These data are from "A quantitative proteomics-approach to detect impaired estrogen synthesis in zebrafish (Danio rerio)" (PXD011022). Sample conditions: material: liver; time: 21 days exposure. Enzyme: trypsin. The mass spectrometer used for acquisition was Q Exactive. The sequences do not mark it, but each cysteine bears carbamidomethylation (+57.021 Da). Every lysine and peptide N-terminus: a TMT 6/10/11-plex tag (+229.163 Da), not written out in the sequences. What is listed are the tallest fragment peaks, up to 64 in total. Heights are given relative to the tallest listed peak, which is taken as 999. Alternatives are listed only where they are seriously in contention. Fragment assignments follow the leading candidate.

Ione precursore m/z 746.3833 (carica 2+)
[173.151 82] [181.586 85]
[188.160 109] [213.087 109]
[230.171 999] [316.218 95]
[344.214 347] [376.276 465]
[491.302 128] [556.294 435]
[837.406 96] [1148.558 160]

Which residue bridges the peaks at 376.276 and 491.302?
Spacing 115.026 -> aspartate (D), residue mass 115.027.

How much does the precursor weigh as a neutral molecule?
Neutral mass = 2 × (m/z − 1.00728) = 1490.752 Da.

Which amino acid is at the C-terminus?
K, that is, lysine.

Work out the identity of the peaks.
  213.09 int PD
  230.17 cleaved tag
  316.22 a1
  344.21 b1
  376.28 y1
  491.30 y2
  556.29 b3
  837.41 y4
  1148.56 y7

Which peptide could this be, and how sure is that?
* NPDVCWDK | 99%

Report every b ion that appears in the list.
b1 and b3.

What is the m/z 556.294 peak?
That's b3 at m/z 556.294, in other words the first 3 residues (NPD), charge 1+.